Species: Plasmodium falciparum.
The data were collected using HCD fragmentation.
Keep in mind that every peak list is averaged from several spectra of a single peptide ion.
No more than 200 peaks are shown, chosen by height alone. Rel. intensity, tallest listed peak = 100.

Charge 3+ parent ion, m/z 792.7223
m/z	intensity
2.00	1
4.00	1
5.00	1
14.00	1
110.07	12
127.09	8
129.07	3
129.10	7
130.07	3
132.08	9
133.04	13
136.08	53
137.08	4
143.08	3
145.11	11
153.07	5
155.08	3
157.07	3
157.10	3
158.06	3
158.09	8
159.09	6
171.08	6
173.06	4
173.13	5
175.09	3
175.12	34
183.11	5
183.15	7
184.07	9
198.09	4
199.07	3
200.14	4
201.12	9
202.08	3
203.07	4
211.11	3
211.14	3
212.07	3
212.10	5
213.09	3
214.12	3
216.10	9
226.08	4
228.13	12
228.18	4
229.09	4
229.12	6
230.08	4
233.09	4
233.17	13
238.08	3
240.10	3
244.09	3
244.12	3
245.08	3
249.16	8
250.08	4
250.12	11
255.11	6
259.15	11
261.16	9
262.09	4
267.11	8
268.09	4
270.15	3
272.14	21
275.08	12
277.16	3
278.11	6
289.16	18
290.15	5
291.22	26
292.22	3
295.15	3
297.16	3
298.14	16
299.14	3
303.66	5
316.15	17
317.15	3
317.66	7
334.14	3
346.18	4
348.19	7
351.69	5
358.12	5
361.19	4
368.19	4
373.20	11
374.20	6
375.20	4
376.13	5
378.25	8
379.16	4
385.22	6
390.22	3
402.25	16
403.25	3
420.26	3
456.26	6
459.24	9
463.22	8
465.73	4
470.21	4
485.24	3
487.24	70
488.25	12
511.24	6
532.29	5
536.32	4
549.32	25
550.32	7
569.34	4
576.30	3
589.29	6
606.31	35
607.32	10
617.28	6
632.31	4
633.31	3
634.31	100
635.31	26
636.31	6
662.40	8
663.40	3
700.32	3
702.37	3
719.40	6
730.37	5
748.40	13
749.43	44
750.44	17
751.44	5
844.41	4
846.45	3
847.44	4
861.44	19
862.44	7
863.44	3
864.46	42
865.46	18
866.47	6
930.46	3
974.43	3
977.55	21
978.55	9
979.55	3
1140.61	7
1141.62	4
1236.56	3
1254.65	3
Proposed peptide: [iTRAQ4plex]-NNNFINC[Carbamidomethyl]TNYIDSLFINR
Conf.: 0.99
Modified residues: an iTRAQ 4-plex tag on the N-terminus and carbamidomethylation on C7; Elemental formula: C101[13C]3H158N29[15N]O32S; Calculated mass: 2375.1450 Da; Matched intensity: 74%; Bonds covered: 15 of 17; Residues whose order the peaks leave open: I5-N6, C7-T8
Peak assignments:
| m/z | ion |
|---|---|
| 133.04 | C(cam) immonium |
| 136.08 | Y immonium |
| 137.08 | Y immonium isotope |
| 145.11 | whole tag |
| 158.09 | y1-NH3 |
| 173.13 | internal SL-CO |
| 175.12 | y1 |
| 183.11 | internal SL-H2O |
| 198.09 | internal TN-H2O |
| 200.14 | internal IN-CO |
| 201.12 | internal SL |
| 203.07 | internal DS |
| 216.10 | internal TN |
| 228.13 | internal IN |
| 229.09 | internal NN |
| 229.12 | internal ID |
| 233.17 | internal FI-CO |
| 249.16 | internal YI-CO |
| 250.12 | internal NY-CO |
| 259.15 | b1 |
| 261.16 | internal FI |
| 262.09 | internal C[Carbamidomethyl]T |
| 272.14 | y2-NH3 |
| 275.08 | internal NC[Carbamidomethyl] |
| 277.16 | internal YI |
| 278.11 | internal NY |
| 289.16 | y2 |
| 298.14 | internal IDS-H2O |
| 299.14 | internal IDS-H2O isotope |
| 316.15 | internal IDS |
| 317.15 | internal IDS isotope |
| 348.19 | internal SLF |
| 358.12 | internal NC[Carbamidomethyl]T-H2O |
| 373.20 | b2 |
| 374.20 | b2 isotope |
| 375.20 | internal NFI |
| 376.13 | internal NC[Carbamidomethyl]T |
| 379.16 | internal TNY |
| 385.22 | y3-NH3 |
| 402.25 | y3 |
| 403.25 | y3 isotope |
| 459.24 | a3 |
| 463.22 | internal DSLF |
| 470.21 | b3-NH3 |
| 487.24 | b3 |
| 488.25 | b3 isotope |
| 532.29 | y4-NH3 |
| 549.32 | y4 |
| 550.32 | y4 isotope |
| 606.31 | a4 |
| 607.32 | a4 isotope |
| 617.28 | b4-NH3 |
| 634.31 | b4 |
| 635.31 | b4 isotope |
| 636.31 | b4 2nd isotope |
| 662.40 | y5 |
| 663.40 | y5 isotope |
| 730.37 | b5-NH3 |
| 749.43 | y6 |
| 750.44 | y6 isotope |
| 751.44 | y6 2nd isotope |
| 844.41 | b6-NH3 |
| 846.45 | y7-H2O |
| 847.44 | y7-NH3 |
| 861.44 | b6 |
| 862.44 | b6 isotope |
| 863.44 | b6 2nd isotope |
| 864.46 | y7 |
| 865.46 | y7 isotope |
| 866.47 | y7 2nd isotope |
| 977.55 | y8 |
| 978.55 | y8 isotope |
| 979.55 | y8 2nd isotope |
| 1140.61 | y9 |
| 1141.62 | y9 isotope |
| 1236.56 | b9 |
| 1254.65 | y10 |